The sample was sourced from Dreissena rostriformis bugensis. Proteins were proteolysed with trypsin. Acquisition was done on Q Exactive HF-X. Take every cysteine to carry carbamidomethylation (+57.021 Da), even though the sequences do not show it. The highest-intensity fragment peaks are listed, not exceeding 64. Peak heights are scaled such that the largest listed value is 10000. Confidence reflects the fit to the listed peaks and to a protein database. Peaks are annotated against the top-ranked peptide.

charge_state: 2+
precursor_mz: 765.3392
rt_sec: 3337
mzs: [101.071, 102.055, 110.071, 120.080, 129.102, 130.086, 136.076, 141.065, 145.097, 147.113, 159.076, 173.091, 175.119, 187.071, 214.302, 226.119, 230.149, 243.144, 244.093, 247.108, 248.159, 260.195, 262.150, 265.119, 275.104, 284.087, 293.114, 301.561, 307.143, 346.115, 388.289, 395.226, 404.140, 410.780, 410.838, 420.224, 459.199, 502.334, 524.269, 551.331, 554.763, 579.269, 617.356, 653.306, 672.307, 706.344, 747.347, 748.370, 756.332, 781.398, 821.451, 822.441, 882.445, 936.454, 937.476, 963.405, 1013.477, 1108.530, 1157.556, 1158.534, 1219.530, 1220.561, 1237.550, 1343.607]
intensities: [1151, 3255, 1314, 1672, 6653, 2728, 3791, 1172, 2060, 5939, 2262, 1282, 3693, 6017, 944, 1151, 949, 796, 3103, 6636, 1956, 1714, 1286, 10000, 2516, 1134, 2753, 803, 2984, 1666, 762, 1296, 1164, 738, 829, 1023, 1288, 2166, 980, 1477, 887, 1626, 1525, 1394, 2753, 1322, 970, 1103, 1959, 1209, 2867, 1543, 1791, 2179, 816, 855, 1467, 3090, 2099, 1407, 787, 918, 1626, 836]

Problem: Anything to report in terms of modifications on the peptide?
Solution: No, none to report.

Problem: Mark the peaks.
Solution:
  102.055 immonium E
  120.080 immonium F
  129.102 y1-18
  130.086 y1-17
  147.113 y1
  159.076 a2
  187.071 b2
  230.149 y2-18
  244.093 b3
  248.159 y2
  395.226 y3
  524.269 y4
  579.269 y10^2
  653.306 y5
  672.307 y12^2
  756.332 precursor-18^2
  781.398 y6
  882.445 y7
  1013.477 y8
  1157.556 y10
  1343.607 y12

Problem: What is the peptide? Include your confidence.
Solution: GEGEGSMTKEEFTK - secure

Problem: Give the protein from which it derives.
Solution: PX domain-containing protein (DPMN_098890, A0A9D4R636, Dreissena polymorpha), residues 82 to 95.

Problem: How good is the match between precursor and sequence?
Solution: Calc. m/z 765.3430, error -5.0 ppm.

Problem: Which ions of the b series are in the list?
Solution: b2 and b3.

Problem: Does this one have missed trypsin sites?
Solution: Uncut after K9; total 1.